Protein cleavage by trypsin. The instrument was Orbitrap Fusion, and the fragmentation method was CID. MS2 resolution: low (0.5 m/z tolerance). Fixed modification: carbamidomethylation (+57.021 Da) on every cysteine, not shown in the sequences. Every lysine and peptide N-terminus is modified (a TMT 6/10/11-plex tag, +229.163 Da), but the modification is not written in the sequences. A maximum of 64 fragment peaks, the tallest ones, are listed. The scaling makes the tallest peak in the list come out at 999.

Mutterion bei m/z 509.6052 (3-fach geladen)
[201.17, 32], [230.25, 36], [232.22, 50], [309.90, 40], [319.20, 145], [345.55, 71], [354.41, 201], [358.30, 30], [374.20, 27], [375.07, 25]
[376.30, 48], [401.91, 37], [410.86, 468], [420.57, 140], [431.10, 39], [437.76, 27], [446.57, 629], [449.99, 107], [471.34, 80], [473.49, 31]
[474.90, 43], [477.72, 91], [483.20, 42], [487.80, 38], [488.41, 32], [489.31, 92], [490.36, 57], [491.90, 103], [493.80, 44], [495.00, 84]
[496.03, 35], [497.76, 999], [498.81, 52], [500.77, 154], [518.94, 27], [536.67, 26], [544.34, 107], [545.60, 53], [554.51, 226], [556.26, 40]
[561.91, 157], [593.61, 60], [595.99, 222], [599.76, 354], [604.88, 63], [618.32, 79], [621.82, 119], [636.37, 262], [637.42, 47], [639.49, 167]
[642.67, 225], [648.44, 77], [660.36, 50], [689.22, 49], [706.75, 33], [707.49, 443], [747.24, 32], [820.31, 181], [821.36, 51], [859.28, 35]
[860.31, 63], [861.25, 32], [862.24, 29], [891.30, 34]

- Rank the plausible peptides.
  SNLYIAESTSGR (confidence 99%)

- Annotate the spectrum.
  232.22 [y2] | 319.20 [y3] | 354.41 [y7 2+] | 410.86 [y8 2+] | 446.57 [b6 2+] | 489.31 [y5-H2O] | 544.34 [b3] | 554.51 [b8 2+] | 595.99 [b9-H2O 2+] | 636.37 [y6] | 637.42 [y6 13C] | 639.49 [b10-H2O 2+] | 707.49 [b4 or y7] | 820.31 [y8 or b5]

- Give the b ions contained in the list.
  b3, b6 and b8.

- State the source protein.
  Large ribosomal subunit protein uL22m (MRPL22, Q9NWU5), residues 132 to 143.